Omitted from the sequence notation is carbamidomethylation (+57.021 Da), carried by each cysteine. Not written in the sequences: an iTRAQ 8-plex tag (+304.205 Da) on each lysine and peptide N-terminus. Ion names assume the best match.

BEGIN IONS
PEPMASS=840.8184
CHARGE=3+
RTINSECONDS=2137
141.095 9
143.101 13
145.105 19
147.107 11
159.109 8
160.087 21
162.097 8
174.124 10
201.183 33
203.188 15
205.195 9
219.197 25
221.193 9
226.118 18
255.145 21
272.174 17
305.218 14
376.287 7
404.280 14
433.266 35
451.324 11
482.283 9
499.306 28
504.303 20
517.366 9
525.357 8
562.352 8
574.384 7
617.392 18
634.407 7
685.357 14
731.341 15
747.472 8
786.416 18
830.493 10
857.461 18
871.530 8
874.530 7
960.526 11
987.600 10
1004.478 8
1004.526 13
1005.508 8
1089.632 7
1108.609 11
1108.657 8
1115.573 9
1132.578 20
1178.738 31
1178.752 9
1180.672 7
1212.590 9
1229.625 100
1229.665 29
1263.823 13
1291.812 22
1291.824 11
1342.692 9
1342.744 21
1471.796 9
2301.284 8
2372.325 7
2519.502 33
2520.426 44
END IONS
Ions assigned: 272.17 [y2]; 499.31 [y4]; 685.36 [y6]; 786.42 [y7]; 857.46 [y8]; 1004.53 [y9]; 1132.58 [y10]; 1229.63 [y11]; 1342.69 [y12]; 433.27 [b1]; 504.30 [b2]; 617.39 [b3]; 525.36 [b4++]; 1178.74 [b5]; 1291.82 [b6]; 255.15 [y2-NH3]; 1212.59 [y11-NH3]; 1263.82 [a6]
Top candidate: QAIKELPQFATGENLPR, probability 0.99
Mods: only the fixed ones; Calculated monoisotopic mass: 2519.4321 Da; Bonds covered: 13 of 16; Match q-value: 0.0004; Protein match: Apoptosis inhibitor 5 (Api5, O35841); Residues: 81-97; Neutral mass: 2519.433 Da; Residues whose order the peaks leave open: G12-E13, N14-L15, P16-R17

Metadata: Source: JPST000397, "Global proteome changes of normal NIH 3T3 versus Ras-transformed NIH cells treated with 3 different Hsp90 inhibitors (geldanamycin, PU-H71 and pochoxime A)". The sample was prepared from Mus musculus. The sample: material: cultured fibroblast cells; time: 24 h treatment; medium: DMEM with 10% fetal bovine serum; mixed in run: normal NIH-3T3 and Ras-transformed NIH-3T3 cells treated with vehicle (DMSO), geldanamycin, PU-H71 or pochoxime A. The digestion used trypsin. MS/MS acquired on TripleTOF 5600.